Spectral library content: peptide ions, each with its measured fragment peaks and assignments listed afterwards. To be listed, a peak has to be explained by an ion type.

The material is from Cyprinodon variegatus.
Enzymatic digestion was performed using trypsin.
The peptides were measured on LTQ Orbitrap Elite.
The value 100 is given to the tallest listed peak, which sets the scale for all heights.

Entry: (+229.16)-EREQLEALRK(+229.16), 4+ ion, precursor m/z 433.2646
102.055 15 immonium E
112.087 8 immonium R-NH3
230.170 100 tag ion
258.160 7 b(2)^2+
358.753 13 y(4)^2+
359.212 9 b(1)
376.276 40 y(1)
498.288 14 b(2)-NH3
627.331 9 b(3)-NH3
644.358 15 b(3)
699.469 7 y(4)-NH3
755.388 10 b(4)-NH3
772.415 25 b(4)
845.540 26 y(5)
857.505 34 a(5)
885.499 10 b(5)
958.624 34 y(6)
986.546 31 a(6)
1014.538 84 b(6)
1069.658 27 y(7)-NH3
1085.580 29 b(7)
1730.027 69 prec
Posterior probability: 99%

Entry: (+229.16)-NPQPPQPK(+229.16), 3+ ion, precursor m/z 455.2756
101.071 7 immonium Q
230.170 60 tag ion
323.172 9 internal PQP
344.213 100 b(1)
376.276 44 y(1)
398.250 7 y(5)^2+
441.266 10 b(2)
473.329 99 y(2)
541.329 25 a(3)
569.324 60 b(3)
584.362 15 y(3)-NH3
698.439 10 y(4)
Posterior probability: 99%